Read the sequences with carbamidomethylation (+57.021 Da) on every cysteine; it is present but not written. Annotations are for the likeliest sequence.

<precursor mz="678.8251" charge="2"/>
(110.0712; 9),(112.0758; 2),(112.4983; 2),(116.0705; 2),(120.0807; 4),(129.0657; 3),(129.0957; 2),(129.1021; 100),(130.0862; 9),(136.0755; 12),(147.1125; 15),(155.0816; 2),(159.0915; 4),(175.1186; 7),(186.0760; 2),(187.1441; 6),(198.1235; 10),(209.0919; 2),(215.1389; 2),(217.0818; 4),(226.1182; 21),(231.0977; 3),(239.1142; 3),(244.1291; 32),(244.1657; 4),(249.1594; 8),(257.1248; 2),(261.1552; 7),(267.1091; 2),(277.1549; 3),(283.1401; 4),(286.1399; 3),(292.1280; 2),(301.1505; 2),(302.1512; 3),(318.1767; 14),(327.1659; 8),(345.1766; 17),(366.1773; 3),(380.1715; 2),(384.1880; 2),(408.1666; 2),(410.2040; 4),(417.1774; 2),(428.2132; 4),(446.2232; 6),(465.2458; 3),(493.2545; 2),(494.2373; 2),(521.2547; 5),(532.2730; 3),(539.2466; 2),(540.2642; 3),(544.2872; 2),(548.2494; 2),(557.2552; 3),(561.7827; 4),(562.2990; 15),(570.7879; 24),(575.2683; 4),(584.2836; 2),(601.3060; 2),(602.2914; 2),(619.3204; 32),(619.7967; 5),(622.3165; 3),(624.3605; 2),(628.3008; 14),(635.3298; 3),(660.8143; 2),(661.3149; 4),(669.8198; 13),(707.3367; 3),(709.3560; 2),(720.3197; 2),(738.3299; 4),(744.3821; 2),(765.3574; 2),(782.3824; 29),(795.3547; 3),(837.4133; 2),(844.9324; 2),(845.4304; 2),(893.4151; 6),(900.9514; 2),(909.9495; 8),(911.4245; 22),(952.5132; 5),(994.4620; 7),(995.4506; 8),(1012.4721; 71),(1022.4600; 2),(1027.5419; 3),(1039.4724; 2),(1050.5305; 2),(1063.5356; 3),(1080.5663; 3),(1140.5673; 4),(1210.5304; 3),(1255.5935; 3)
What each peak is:
| m/z | ion |
|---|---|
| 147.1125 | y1 |
| 261.1552 | y2 |
| 318.1767 | y3 |
| 465.2458 | y4 |
| 562.2990 | y5 |
| 619.3204 | y6 |
| 782.3824 | y7 |
| 911.4245 | y8 |
| 1012.4721 | y9 |
| 1140.5673 | y10 |
| 570.7879 | y10^2 |
| 1255.5935 | y11 |
| 628.3008 | y11^2 |
| 217.0818 | b2 |
| 345.1766 | b3 |
| 446.2232 | b4 |
| 575.2683 | b5 |
| 738.3299 | b6 |
| 795.3547 | b7 |
| 1039.4724 | b9 |
| 1210.5304 | b11 |
| 129.1021 | y1-H2O |
| 130.0862 | y1-NH3 |
| 244.1291 | y2-NH3 |
| 301.1505 | y3-NH3 |
| 602.2914 | y6-NH3 |
| 765.3574 | y7-NH3 |
| 893.4151 | y8-H2O |
| 994.4620 | y9-H2O |
| 995.4506 | y9-NH3 |
| 561.7827 | y10-H2O^2 |
| 327.1659 | b3-H2O |
| 428.2132 | b4-H2O |
| 557.2552 | b5-H2O |
| 720.3197 | b6-H2O |
| 669.8198 | prec-H2O^2 |
| 155.0816 | internal GP |
| 231.0977 | internal TE |
| 302.1512 | internal GPF |
| 120.0807 | immonium F |
| 136.0755 | immonium Y |
Possible identities:
1) TN[Deamidated]KTEYGPFGNK (confidence 0.99)
Modified residues: deamidation on N2 | Molecular formula: C60H89N15O21 | Explained intensity: 72% | Backbone bonds with an ion: 11 of 11 | Neutral mass: 1355.636 Da

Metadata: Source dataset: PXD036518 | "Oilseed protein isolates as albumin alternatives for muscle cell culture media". Experimental condition: organism: Brassica napus; material: rapeseed protein isolate; extract: alkaline extraction, acid precipitation, soluble at pH 7.2, ultrafiltration 3 kDa. The protease here was trypsin. Acquisition: HCD on Orbitrap Exploris 480.